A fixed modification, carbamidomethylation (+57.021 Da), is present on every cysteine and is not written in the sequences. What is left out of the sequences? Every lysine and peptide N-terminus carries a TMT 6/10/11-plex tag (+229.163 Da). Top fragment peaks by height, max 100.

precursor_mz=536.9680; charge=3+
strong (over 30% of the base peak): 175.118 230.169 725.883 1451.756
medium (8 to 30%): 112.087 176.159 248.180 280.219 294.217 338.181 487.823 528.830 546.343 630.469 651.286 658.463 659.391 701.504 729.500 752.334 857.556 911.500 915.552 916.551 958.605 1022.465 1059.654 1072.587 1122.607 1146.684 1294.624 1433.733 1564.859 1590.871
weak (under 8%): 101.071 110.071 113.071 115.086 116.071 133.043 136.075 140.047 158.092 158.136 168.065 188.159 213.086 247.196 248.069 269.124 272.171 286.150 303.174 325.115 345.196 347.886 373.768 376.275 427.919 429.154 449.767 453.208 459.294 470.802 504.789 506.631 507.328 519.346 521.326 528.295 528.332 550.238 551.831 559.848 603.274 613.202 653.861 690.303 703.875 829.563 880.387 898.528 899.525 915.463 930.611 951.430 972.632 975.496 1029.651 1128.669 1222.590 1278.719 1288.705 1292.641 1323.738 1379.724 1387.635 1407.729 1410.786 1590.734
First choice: KAAQTTSCQR (prob. 99%)
PTMs: only the fixed ones
Error: +0.2 ppm
Cleavages seen: 9 of 9
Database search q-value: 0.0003
Residues the ladder does not order: none
Matched peaks: 101.071 immonium Q; 112.087 immonium R-NH3; 133.043 immonium C(cam); 158.092 y_1-NH3+; 175.118 y_1+; 230.169 intact tag; 286.150 y_2-NH3+; 294.217 b_1++; 303.174 y_2+; 470.802 b_5-H2O++; 521.326 b_6-H2O++; 550.238 y_4+; 630.469 a_2+; 651.286 y_5+; 653.861 b_8++; 658.463 b_2+; 701.504 a_3+; 729.500 b_3+; 752.334 y_6+; 829.563 a_4+; 857.556 b_4+; 880.387 y_7+; 930.611 a_5+; 951.430 y_8+; 958.605 b_5+; 1022.465 y_9+; 1059.654 b_6+; 1128.669 b_7-H2O+; 1146.684 b_7+; 1288.705 b_8-H2O+

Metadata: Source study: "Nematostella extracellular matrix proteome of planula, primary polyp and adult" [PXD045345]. The sample was sourced from Nematostella vectensis. Protease: trypsin. The spectra were recorded on Q Exactive.